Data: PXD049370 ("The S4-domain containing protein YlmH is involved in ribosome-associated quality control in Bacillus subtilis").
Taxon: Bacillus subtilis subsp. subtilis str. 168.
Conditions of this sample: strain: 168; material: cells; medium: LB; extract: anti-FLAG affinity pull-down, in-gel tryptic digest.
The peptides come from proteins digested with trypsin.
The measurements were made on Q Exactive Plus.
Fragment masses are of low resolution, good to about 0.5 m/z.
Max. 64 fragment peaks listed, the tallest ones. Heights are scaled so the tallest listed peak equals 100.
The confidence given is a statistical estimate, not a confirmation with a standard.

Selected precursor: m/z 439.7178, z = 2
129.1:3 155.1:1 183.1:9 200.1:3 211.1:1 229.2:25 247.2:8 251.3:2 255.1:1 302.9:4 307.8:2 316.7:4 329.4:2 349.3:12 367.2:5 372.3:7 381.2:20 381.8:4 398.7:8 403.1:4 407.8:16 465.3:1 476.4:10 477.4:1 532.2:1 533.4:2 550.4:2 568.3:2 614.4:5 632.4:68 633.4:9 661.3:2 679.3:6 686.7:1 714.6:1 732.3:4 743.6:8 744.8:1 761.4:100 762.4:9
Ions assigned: 183.1 b2-17, 200.1 b2, 229.2 y2-18, 247.2 y2, 316.7 b6(2+), 381.2 b7(2+), 476.4 b4, 477.4 b4 13C, 614.4 b6-18, 632.4 b6, 633.4 b6 13C, 661.3 y6-18, 679.3 y6, 761.4 b7, 762.4 b7 13C
ID: AKEM[+15.9949]GVEV
How sure: very strong
PTMs: oxidation on M4
Monoisotopic mass: 877.4215 Da
Mass error: -0.5 ppm
Bonds covered: 4 of 7
Protein match: ATP synthase subunit beta (atpD, P37809)
Position in protein: 466-473
Precursor neutral mass: 877.421 Da
Order taken from the database: A1-K2, E3-M4, G5-V6